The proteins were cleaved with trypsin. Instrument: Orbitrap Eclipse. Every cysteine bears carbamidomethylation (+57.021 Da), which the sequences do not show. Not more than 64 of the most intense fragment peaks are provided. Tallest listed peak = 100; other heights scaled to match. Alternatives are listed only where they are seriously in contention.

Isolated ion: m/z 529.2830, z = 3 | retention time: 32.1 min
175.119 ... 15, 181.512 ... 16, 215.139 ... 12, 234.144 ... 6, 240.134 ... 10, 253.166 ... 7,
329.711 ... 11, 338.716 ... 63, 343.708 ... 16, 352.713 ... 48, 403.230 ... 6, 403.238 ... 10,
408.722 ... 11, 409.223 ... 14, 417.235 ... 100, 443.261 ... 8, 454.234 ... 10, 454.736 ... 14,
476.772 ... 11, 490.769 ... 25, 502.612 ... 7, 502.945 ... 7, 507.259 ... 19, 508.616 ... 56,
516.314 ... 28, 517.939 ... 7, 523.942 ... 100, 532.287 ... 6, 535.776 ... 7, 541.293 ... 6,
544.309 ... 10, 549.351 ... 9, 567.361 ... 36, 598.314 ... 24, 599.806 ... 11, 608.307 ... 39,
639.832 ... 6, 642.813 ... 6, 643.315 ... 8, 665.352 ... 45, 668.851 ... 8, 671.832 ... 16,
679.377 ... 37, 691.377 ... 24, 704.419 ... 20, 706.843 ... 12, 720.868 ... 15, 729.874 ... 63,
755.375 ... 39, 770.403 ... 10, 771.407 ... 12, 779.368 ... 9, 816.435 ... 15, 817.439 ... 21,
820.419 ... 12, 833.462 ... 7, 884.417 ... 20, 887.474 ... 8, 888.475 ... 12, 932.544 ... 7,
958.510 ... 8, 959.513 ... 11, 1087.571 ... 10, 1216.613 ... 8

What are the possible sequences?
KEIEQAAHYIVER (confidence 0.99)

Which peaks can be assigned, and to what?
* 175.12 = y1
* 240.13 = b2-H2O
* 403.23 = y3
* 408.72 = y6²⁺
* 454.23 = b8²⁺
* 516.31 = y4
* 608.31 = y10²⁺
* 679.38 = y5
* 770.40 = b7
* 816.44 = y6
* 887.47 = y7
* 958.51 = y8